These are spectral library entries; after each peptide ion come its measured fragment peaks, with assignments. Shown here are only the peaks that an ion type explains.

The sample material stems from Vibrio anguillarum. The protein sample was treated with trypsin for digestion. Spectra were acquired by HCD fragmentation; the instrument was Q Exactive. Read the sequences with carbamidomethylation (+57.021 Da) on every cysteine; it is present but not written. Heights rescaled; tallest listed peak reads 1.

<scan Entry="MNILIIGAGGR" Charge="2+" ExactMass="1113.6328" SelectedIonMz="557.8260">
<masses>86.097 87.056 104.053 112.087 158.092 175.119 199.181 200.139 215.114 218.096 227.175 228.134 229.064 243.108 246.091 272.135 289.162 331.180 340.259 341.218 342.148 359.175 360.196 400.194 417.220 444.263 472.258 513.277 530.305 643.389 756.472 869.557</masses>
<heights>0.35 0.03 0.51 0.03 0.06 0.09 0.09 0.08 0.03 0.05 0.09 0.06 0.11 0.02 1.00 0.05 0.05 0.03 0.02 0.07 0.03 0.33 0.03 0.04 0.30 0.04 0.04 0.02 0.32 0.27 0.18 0.06</heights>
<ion>"imm L/I" "imm N" "imm M" "imm R-17" "y1-17" "y1" "IL-28 internal" "NI-28 internal" "y2-17" "a2" "IL internal" "NI internal" "b2-17" "GAGG internal" "b2" "y3-17" "y3" "a3" "ILI internal" "NIL internal" "b3-17" "b3" "y4" "y5-17" "y5" "a4" "b4" "y6-17" "y6" "y7" "y8" "y9"</ion>
</scan>
Est. probability: 0.99

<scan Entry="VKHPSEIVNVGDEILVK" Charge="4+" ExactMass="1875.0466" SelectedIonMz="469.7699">
<masses>130.086 147.113 228.171 246.181 302.099 314.135 347.220 356.219 358.162 359.265 365.230 396.224 415.182 427.218 445.759 451.195 472.349 502.781 601.393 678.357 716.420 773.439 791.444 890.508</masses>
<heights>0.64 1.00 0.26 0.64 0.57 0.19 0.12 0.11 0.43 0.60 0.10 0.73 0.38 0.09 0.39 0.11 0.30 0.54 0.27 0.24 0.40 0.70 0.09 0.11</heights>
<ion>"y1-17" "y1" "b2" "y2" "GDE internal" "PSE internal" "b3-18" "EIL internal" "DEI internal" "y3" "b3" "b7(2+)" "GDEI internal" "PSEI internal" "b8(2+)" "HPSE internal" "y4" "b9(2+)" "y5" "b6" "y6" "y7" "b7" "b8"</ion>
</scan>
Est. probability: 0.99

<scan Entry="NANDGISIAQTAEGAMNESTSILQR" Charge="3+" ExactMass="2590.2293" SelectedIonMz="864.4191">
<masses>186.087 187.072 200.103 201.087 201.124 212.103 230.078 230.114 244.093 246.091 254.150 258.109 272.161 283.104 283.140 287.099 300.131 301.150 303.178 415.158 416.262 455.152 472.179 529.347 568.236 585.262 616.379 654.284 717.427 804.458 933.502 1030.518 1047.545 1178.585 1306.646 1435.689</masses>
<heights>0.54 0.14 0.23 0.15 0.26 0.23 0.16 0.20 0.27 0.15 0.12 0.28 0.14 0.16 0.24 0.18 0.14 0.18 0.53 0.17 0.85 0.14 0.12 0.27 0.27 0.28 0.53 0.14 0.45 1.00 0.43 0.16 0.68 0.37 0.34 0.22</heights>
<ion>"b2" "EG internal" "AQ internal" "AE internal" "IS internal" "QT-18 internal" "ND internal" "QT internal" "NE internal" "MN internal" "SIA-18 internal" "AEG internal" "SIA internal" "b3-17" "AQT-18 internal" "NDG internal" "b3" "AQT internal" "y2" "b4" "y3" "b5-17" "b5" "y4" "b6-17" "b6" "y5" "b7-18" "y6" "y7" "y8" "y9-17" "y9" "y10" "y12" "y13"</ion>
</scan>
Est. probability: 0.99

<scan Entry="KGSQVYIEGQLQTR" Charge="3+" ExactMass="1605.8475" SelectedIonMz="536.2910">
<masses>112.087 136.076 145.062 158.092 175.119 186.088 242.150 249.160 276.167 277.155 372.190 404.225 500.283 517.311 663.346 702.390 776.432 831.428</masses>
<heights>0.02 1.00 0.02 0.05 0.28 0.14 0.05 0.03 0.12 0.04 0.03 0.12 0.16 0.17 0.05 0.15 0.05 0.03</heights>
<ion>"imm R-17" "imm Y" "GS internal" "y1-17" "y1" "GQ internal" "QL internal" "YI-28 internal" "y2" "YI internal" "GSQV internal" "y3" "b5" "y4" "b6" "y6" "b7" "y7"</ion>
</scan>
Est. probability: 0.99

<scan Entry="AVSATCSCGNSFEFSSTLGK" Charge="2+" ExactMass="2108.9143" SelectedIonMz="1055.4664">
<masses>147.113 155.082 159.077 171.113 173.092 186.124 187.108 204.134 215.139 240.134 242.113 244.076 248.070 258.145 260.124 262.086 277.120 311.172 317.218 329.182 332.103 412.220 418.268 419.135 430.232 505.299 592.330 739.399 868.442 1102.552 1216.578 1433.643 1520.679</masses>
<heights>0.34 0.06 0.26 0.75 0.10 0.19 0.09 1.00 0.05 0.73 0.35 0.05 0.08 0.42 0.34 0.17 0.05 0.36 0.41 0.08 0.05 0.05 0.28 0.06 0.17 0.36 0.45 0.27 0.20 0.13 0.06 0.07 0.10</heights>
<ion>"y1" "AT-18 internal" "SA internal" "b2" "AT internal" "y2-18" "y2-17" "y2" "TL internal" "b3-18" "SAT-18 internal" "TC-18 internal" "CS internal" "b3" "SAT internal" "TC internal" "FE internal" "b4-18" "y3" "b4" "CGN internal" "b5-18" "y4" "SCGN internal" "b5" "y5" "y6" "y7" "y8" "y10" "y11" "y13" "y14"</ion>
</scan>
Est. probability: 0.99